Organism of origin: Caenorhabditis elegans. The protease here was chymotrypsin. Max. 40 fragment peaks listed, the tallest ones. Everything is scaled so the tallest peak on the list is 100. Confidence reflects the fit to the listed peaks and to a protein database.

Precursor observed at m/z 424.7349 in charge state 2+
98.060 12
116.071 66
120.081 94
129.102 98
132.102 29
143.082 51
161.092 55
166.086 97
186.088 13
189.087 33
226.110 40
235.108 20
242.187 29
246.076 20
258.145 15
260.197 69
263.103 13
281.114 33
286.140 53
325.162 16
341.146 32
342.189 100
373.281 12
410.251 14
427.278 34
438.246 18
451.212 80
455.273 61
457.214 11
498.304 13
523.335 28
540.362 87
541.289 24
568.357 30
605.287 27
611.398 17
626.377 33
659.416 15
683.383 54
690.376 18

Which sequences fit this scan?
GQRLIDF (probable) / GQRIIDF (unlikely)

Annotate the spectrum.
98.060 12 ?
116.071 66 ?
120.081 94 imm F
129.102 98 ?
132.102 29 ?
143.082 51 ?
161.092 55 ?
166.086 97 y1
186.088 13 b2
189.087 33 ?
226.110 40 ?
235.108 20 ?
242.187 29 ?
246.076 20 ?
258.145 15 ?
260.197 69 ?
263.103 13 y2-H2O
281.114 33 y2
286.140 53 ?
325.162 16 b3-NH3
341.146 32 ?
342.189 100 b3
373.281 12 ?
410.251 14 ?
427.278 34 a4
438.246 18 b4-NH3
451.212 80 ?
455.273 61 b4
457.214 11 ?
498.304 13 internal RLID
523.335 28 ?
540.362 87 a5
541.289 24 ?
568.357 30 b5
605.287 27 ?
611.398 17 ?
626.377 33 ?
659.416 15 ?
683.383 54 b6
690.376 18 ?

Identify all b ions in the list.
b2, b3, b4, b5 and b6.